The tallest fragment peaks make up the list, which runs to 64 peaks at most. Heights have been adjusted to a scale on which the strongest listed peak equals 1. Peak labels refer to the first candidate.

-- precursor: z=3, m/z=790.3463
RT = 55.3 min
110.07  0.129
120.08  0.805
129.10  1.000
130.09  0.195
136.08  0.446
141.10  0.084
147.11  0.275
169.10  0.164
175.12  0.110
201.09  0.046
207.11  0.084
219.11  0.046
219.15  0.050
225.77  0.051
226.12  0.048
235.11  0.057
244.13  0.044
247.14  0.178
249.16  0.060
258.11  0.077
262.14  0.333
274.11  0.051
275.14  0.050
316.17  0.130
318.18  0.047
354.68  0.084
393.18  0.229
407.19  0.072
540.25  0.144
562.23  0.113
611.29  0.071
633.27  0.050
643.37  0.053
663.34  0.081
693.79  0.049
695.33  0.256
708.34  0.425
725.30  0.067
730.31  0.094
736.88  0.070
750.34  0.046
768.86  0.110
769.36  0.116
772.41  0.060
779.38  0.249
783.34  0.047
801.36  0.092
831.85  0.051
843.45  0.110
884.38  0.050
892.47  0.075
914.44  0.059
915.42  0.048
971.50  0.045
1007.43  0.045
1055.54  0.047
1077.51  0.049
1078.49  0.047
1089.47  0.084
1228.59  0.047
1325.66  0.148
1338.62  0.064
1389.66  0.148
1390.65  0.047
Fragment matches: nothing assigned
Interpretation: unidentified
Measured neutral mass: 2368.017 Da

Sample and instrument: The sample is from Triticum aestivum. Experimental condition: material: protoplasts; genotype: transient expression of TaSGT1-GFP; treatment: bait TaSGT1-GFP; time: 16 h after transfection; extract: immunoprecipitation eluate. Proteins were subjected to digestion with trypsin. How were the ions fragmented? By HCD.